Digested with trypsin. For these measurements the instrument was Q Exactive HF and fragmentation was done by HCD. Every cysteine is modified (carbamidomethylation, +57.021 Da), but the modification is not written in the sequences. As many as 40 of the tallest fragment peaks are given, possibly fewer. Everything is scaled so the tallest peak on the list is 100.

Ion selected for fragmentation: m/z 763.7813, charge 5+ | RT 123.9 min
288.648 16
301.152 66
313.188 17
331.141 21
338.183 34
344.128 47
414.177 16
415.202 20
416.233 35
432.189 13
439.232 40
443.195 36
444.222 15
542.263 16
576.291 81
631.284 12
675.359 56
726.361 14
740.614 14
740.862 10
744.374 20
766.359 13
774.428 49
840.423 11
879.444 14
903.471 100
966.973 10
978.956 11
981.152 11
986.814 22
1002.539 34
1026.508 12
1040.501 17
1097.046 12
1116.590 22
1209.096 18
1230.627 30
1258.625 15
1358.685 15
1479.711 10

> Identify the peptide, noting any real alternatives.
ISGWTQALPDMVVSHLFGKEEMQNNVEVVHTYR (prob. 99%)

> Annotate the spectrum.
ion	m/z
y7	903.471
y4	576.291
internal TQA	301.152
y5	675.359
y6	774.428
internal PDM	344.128
y3	439.232
internal PDMV	443.195
a4	416.233
y8	1002.539
y2	338.183
y10	1230.627
y25^3+	986.814
y9	1116.590
internal SGW	331.141
b7	744.374
y20^2+	1209.096
y17^2+	1040.501
internal QAL	313.188
internal PDMVV	542.263
y4^2+	288.648
y21^2+	1258.625
b4	444.222
y11	1358.685
b7-H2O	726.361
internal SGWT	432.189
y18^2+	1097.046
b8-NH3	840.423
y25^2+	1479.711
y16^2+	966.973

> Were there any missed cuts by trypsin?
No cut occurred after K19, so the count is 1.

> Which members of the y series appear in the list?
y2, y3, y4, y5, y6, y7, y8, y9, y10, y11, y16, y17, y18, y20, y21 and y25.

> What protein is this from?
N-myc downstream-regulated gene 1 protein (NDRG1, A0ABI7WEZ7), residues 189 to 221.

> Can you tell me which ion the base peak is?
It is y7 at m/z 903.471: the last 7 residues (EVVHTYR), charge 1+.